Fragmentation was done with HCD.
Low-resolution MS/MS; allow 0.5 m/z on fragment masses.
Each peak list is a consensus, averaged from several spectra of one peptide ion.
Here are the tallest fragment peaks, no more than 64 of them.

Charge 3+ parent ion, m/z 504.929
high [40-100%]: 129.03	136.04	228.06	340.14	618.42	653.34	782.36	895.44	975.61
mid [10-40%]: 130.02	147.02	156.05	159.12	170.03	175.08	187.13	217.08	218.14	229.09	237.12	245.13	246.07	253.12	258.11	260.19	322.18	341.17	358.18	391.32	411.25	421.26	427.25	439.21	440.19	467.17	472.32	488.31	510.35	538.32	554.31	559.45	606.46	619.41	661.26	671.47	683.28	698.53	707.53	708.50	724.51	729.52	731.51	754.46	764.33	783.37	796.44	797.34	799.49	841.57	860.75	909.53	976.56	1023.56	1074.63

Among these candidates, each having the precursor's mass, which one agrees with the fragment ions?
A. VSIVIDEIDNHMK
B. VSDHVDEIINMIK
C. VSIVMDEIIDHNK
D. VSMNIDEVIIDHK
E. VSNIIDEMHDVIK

Option B. b and y ions matched: 5 for A, 18 for B, 3 for C, 5 for D and 5 for E.

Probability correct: 0.99
Interpreted peaks: y1 = 147.02; a2 = 159.12; b2 = 187.13; y2 = 260.19; y3 = 391.32; a4 = 411.25; b4-H2O = 421.26; b4 = 439.21; b4 13C = 440.19; y8(2+) = 488.31; a5 = 510.35; b5 = 538.32; y10(2+) = 606.46; y5 = 618.42; y5 13C = 619.41; b6 = 653.34; y12-H2O(2+) = 698.53; y12(2+) = 707.53; y6 = 731.51; b7-H2O = 764.33; b7 = 782.36; b7 13C = 783.37; b8 = 895.44; y8 = 975.61; y8 13C = 976.56; y9 = 1074.63